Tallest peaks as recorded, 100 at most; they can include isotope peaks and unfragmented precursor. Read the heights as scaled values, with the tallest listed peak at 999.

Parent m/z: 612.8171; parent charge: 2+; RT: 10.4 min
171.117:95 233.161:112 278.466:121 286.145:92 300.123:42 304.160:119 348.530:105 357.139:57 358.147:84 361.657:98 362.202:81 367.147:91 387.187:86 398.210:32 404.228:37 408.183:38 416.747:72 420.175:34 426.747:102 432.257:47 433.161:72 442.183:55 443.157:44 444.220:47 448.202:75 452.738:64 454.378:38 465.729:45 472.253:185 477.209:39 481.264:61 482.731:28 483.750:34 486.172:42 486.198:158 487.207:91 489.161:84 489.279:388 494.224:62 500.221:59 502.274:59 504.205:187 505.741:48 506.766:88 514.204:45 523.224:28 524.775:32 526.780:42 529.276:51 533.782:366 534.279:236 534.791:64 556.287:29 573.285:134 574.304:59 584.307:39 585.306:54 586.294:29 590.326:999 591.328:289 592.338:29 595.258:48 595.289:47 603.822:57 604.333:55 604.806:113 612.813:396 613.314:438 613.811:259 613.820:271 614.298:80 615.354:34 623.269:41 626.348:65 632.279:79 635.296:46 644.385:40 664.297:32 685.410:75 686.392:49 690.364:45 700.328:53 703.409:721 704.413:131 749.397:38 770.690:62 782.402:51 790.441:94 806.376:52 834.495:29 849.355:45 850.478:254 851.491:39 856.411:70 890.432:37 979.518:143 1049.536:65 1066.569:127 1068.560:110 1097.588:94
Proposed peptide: GTSEFITGKER - firm
PTMs: none | Monoisotopic mass: 1223.6146 Da | Intensity explained: 56% | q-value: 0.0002
Peak identities: 304.160 [y2] | 357.139 [b4-18] | 432.257 [y3] | 472.253 [y4-17] | 481.264 [y8-18(2+)] | 489.279 [y4] | 504.205 [b5-18] | 524.775 [y9-18(2+)] | 533.782 [y9(2+)] | 534.279 [y9(2+)+i] | 584.307 [y10(2+)] | 590.326 [y5] | 591.328 [y5+i] | 612.813 [parent(2+)] | 613.314 [parent(2+)+i] | 613.811 [parent(2+)+2i] | 613.820 [parent(2+)+2i] | 635.296 [b6] | 685.410 [y6-18] | 686.392 [y6-17] | 703.409 [y6] | 704.413 [y6+i] | 850.478 [y7] | 979.518 [y8] | 1049.536 [y9-17] | 1066.569 [y9]

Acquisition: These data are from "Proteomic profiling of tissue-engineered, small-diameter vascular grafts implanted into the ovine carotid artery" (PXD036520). Organism of origin: Ovis aries. Proteomic profiling of biodegradable small-diameter tissue-engineered vascular grafts explanted from the sheep carotid artery after long-term implantation, to find molecular signatures of graft remodelling or failure. Grafts are compared with intact contralateral carotid arteries from the same animals. Proteins were subjected to digestion with trypsin. Mass spectrometer used: timsTOF Pro.